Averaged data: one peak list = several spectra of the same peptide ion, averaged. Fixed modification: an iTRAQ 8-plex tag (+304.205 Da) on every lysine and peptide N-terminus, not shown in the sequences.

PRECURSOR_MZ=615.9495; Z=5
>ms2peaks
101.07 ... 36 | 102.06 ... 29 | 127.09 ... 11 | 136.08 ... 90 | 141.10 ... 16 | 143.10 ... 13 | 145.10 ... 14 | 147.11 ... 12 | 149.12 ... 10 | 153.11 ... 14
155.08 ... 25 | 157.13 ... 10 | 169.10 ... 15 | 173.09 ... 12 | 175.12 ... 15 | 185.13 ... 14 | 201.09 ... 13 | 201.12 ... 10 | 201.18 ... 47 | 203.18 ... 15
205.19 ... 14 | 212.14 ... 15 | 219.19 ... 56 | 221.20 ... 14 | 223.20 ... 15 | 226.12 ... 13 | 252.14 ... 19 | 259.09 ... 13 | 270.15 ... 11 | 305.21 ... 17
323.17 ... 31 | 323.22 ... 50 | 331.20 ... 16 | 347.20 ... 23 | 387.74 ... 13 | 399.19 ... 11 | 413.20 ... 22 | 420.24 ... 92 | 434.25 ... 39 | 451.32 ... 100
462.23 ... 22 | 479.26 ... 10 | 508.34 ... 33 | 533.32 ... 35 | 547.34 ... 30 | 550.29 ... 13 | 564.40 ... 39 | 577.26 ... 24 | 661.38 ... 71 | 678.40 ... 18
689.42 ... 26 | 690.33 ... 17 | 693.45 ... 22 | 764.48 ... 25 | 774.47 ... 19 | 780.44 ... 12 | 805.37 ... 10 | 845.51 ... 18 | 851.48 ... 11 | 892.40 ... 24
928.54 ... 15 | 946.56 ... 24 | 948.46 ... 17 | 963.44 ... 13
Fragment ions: 451.32 is y1+ +K, 564.40 is y2+ +L, 693.45 is y3+ +E, 764.48 is y4+ +A, 420.24 is b1+ +D, 533.32 is b2+ +I, 661.38 is b3+ +Q, 774.47 is b4+ +L, 845.51 is b5+ +A, 946.56 is b6+ +T, 928.54 is b6-H2O+, 226.12 is int(GAP), 252.14 is int(ATP-H2O), 270.15 is int(ATP), 323.17 is int(PPQ), 399.19 is int(PATE), 479.26 is int(PPQVG), 550.29 is int(PPQVGA), 101.07 is imm Q, 102.06 is imm E, 136.08 is imm Y, 305.21 is whole tag
Proposed sequence: DIQLATPPQVGAPATEYAALAELK, highly likely
PTMs: only the fixed ones
Monoisotopic mass: 3074.7113 Da
Intensity explained: 48%
Backbone bonds with an ion: 10 of 23
Organism: Escherichia coli
Order not fixed by the main ion series: P7-L20

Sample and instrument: Source species: Escherichia coli. The experiment used HCD for fragmentation.